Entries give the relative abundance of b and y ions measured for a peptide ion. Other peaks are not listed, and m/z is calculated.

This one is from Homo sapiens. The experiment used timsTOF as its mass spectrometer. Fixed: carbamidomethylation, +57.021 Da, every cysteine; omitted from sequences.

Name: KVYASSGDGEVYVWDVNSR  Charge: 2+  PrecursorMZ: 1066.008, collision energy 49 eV
[376.1939:100] = y3, [475.2623:72] = y4, [549.3031:66] = b5, [590.2892:70] = y5, [776.3686:94] = y6, [808.3835:63] = b8, [875.4370:10] = y7, [1038.5004:53] = y8, [1256.5793:66] = b12

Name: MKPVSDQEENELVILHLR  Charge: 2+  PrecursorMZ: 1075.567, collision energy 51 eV
[538.3460:50] = y4, [651.4301:100] = y5, [750.4985:43] = y6, [786.3815:48] = b7, [863.5825:90] = y7

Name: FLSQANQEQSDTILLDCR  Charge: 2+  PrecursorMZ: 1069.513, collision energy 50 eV
[261.1598:100] = b2, [335.1496:76] = y2, [450.1765:78] = y3, [547.2875:48] = b5, [563.2606:68] = y4, [676.3447:51] = y5, [789.4287:39] = y6, [918.4316:76] = b8, [1005.5034:93] = y8, [1046.4901:56] = b9,
[1092.5354:27] = y9, [1349.6366:49] = y11, [1591.7380:43] = y13

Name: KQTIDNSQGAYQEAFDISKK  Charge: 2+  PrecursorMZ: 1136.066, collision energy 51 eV
[471.2926:29] = b4, [475.3239:17] = y4, [586.3195:100] = b5, [737.4192:54] = y6, [915.4531:12] = b8, [1228.6208:15] = y10